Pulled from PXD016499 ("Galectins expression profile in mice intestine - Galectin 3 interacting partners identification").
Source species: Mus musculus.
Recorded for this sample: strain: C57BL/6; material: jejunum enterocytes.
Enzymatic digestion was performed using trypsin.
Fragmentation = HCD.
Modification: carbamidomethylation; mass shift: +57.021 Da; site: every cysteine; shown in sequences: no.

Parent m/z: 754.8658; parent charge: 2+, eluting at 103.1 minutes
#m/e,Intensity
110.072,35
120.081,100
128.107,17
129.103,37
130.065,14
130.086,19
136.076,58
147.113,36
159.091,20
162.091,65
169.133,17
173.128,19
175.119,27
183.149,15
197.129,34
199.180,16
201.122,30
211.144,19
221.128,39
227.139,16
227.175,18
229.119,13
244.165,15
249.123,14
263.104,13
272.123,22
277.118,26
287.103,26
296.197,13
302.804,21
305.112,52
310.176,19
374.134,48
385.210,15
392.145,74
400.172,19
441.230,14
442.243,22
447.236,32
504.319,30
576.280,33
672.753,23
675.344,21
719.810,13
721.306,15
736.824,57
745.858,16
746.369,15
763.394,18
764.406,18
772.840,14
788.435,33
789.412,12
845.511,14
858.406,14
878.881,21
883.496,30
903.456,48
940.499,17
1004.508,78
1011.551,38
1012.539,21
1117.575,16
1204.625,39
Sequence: (ac)-FDSLTDLVEHYK 0.85
PTMs: acetylation on the N-terminus | Formula: C69H101N15O23 | Mass error: -1.6 ppm | Bonds covered: 10 of 11 | Neutral mass: 1507.717 Da | Residues whose order the peaks leave open: F1-D2
Fragment matches: immonium H 110.07, immonium F 120.08, y1-H2O 129.10, y1-NH3 130.09, immonium Y 136.08, y1 147.11, a1 162.09, internal-SL-CO 173.13, internal-SL 201.12, internal-DL 229.12, a2 277.12, b2-H2O 287.10, b2 305.11, y2 310.18, b3-H2O 374.13, b3 392.15, y3 447.24, y4 576.28, y5 675.34, b6 721.31, precursor-H2O^2 745.86, y6 788.44, y7 903.46, y8 1004.51, y9 1117.58, y10 1204.63